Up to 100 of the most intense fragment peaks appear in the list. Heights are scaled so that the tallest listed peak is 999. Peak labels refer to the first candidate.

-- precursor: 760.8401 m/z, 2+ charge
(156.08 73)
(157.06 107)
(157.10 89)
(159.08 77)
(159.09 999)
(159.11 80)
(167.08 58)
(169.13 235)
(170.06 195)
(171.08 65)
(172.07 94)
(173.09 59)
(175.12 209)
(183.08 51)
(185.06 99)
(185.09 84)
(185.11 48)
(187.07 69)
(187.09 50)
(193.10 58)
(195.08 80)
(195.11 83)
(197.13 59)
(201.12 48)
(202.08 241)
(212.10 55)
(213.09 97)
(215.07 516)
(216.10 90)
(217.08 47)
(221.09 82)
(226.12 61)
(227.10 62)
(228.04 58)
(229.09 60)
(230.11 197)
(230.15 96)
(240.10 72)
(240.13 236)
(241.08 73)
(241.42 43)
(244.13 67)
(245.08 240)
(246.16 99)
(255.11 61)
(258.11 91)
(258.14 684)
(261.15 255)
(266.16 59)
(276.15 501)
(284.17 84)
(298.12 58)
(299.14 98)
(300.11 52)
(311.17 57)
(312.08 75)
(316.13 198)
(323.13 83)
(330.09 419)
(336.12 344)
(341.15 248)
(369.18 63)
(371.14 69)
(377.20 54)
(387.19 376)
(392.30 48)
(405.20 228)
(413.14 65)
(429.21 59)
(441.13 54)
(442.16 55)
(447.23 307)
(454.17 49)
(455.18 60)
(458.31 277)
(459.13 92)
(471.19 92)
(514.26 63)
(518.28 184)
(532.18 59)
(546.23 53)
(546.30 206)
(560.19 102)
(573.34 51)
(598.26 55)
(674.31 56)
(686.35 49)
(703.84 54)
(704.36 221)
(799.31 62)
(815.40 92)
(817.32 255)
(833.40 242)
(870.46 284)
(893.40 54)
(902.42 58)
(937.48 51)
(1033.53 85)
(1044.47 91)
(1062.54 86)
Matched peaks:
276.15 → y2 +EK
405.20 → y3 +E
518.28 → y4 +I
704.36 → y5 +W
833.40 → y6 +E
1062.54 → y8 +TK
215.07 → b2 +[Formyl]-DA
330.09 → b3 +D
459.13 → b4 +E
560.19 → b5 +T
817.32 → b7 +KE
258.14 → y2-H2O
387.19 → y3-H2O
686.35 → y5-H2O
815.40 → y6-H2O
312.08 → b3-H2O
441.13 → b4-H2O
799.31 → b7-H2O
187.07 → a2
532.18 → a5
159.09 → immonium W
Candidate: [Formyl]-DADETKEWIEEK
Estimated probability: 85%
Mods: formylation on the N-terminus; Elemental formula: C65H97N15O27; Share of listed intensity explained: 40%; Cleavages seen: 9 of 11; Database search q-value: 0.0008; Protein: Spectrin alpha chain, non-erythrocytic 1 (Sptan1, P16546); Position in protein: 1241-1252; Organism: Mus musculus; Measured neutral mass: 1519.666 Da; Order not shown by the fragments: D1-A2, E11-K12

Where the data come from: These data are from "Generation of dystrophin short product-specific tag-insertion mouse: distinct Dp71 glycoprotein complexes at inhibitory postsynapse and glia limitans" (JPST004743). This one is from Mus musculus. Proteins were cut into peptides with trypsin. The instrument in this experiment was Q Exactive; ions were fragmented by HCD.